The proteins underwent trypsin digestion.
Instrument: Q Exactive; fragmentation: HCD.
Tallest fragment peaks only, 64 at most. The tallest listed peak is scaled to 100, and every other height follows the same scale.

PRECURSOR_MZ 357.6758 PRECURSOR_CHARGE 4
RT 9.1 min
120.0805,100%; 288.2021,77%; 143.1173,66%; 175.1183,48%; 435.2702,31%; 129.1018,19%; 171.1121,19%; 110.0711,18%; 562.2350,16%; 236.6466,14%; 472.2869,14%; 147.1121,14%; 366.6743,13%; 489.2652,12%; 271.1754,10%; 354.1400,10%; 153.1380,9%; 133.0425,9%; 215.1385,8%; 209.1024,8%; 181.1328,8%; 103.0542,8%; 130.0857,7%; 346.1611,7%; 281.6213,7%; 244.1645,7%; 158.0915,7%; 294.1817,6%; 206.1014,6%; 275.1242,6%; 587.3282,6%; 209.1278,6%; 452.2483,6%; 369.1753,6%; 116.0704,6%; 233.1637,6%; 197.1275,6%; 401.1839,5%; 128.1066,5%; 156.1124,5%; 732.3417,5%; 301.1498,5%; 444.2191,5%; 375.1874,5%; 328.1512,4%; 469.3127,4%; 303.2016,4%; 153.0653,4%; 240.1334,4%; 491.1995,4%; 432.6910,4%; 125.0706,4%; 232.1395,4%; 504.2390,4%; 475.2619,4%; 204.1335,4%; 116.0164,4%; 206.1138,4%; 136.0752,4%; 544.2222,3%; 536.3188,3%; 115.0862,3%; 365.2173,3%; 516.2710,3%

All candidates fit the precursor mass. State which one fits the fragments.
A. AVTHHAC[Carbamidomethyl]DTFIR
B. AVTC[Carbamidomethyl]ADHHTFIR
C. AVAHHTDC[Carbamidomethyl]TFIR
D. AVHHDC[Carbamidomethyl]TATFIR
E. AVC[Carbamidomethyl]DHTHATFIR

AVAHHTDC[Carbamidomethyl]TFIR, choice C. Ion types: b and y; matched: 5 for A, 5 for B, 8 for C, 5 for D and 5 for E.

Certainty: 0.99
Matched peaks: y1 at 175.12 | y2 at 288.20 | y3 at 435.27 | y4 at 536.32 | b2 at 171.11 | b5 at 516.27 | b7 at 732.34 | b7++ at 366.67 | y1-NH3 at 158.09 | y2-NH3 at 271.18 | a2 at 143.12 | int AH at 209.10 | int HH at 275.12 | int AHH at 346.16 | int HTD at 354.14 | int HHTD at 491.20 | imm. H at 110.07 | imm. F at 120.08 | imm. C(cam) at 133.04